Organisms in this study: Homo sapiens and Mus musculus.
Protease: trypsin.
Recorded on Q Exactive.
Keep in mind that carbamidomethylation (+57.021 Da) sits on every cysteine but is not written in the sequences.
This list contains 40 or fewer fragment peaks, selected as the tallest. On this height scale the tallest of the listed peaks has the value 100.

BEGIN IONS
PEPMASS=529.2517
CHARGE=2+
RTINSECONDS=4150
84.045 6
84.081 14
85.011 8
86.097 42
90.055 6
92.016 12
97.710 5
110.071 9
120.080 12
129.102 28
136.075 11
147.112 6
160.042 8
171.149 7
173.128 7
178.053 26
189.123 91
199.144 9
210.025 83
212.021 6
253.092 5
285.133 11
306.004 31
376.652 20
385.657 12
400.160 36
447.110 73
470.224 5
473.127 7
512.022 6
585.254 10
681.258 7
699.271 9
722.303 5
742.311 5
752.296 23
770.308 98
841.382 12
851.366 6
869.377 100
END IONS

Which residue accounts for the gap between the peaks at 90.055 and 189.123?
Difference 99.068, in line with valine (V) (residue mass 99.068).

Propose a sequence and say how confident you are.
FHDPDSAVVA - 99%

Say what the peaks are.
869.38: b8
770.31: b7
189.12: y2
400.16: b3
752.30: b7-H2O
376.65: b7-H2O 2+
385.66: b7 2+
120.08: imm F
841.38: a8
285.13: b2
699.27: b6
110.07: imm H
199.14: internal VV
681.26: b6-H2O
171.15: internal VV-CO
90.06: y1
851.37: b8-H2O
253.09: internal HD
742.31: a7
470.22: internal PDSAV

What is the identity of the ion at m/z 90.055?
Identity of m/z 90.055: y1 - the last residue (A), charge 1+.

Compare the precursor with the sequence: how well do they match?
With a calculated m/z of 529.2511, the error comes to +1.2 ppm.

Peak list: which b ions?
b2, b3, b6, b7 and b8.